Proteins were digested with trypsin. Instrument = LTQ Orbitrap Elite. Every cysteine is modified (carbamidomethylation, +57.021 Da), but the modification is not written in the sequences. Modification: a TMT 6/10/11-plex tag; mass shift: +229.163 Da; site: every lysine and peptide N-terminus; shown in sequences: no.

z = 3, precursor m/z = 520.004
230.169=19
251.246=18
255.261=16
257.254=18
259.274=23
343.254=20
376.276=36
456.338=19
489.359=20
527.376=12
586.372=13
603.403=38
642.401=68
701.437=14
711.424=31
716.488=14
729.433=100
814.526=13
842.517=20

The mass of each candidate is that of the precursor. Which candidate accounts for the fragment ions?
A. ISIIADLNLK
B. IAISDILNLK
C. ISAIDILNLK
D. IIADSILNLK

D
b and y ion matches: 6 for A, 8 for B, 7 for C and 10 for D.

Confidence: very high, 99%
Fragment matches: 230.169 intact tag, 343.254 b(1), 376.276 y(1), 456.338 b(2), 489.359 y(2), 527.376 b(3), 586.372 y(3)-NH3, 603.403 y(3), 642.401 b(4), 701.437 a(5), 711.424 b(5)-H2O, 716.488 y(4), 729.433 b(5), 814.526 a(6), 842.517 b(6)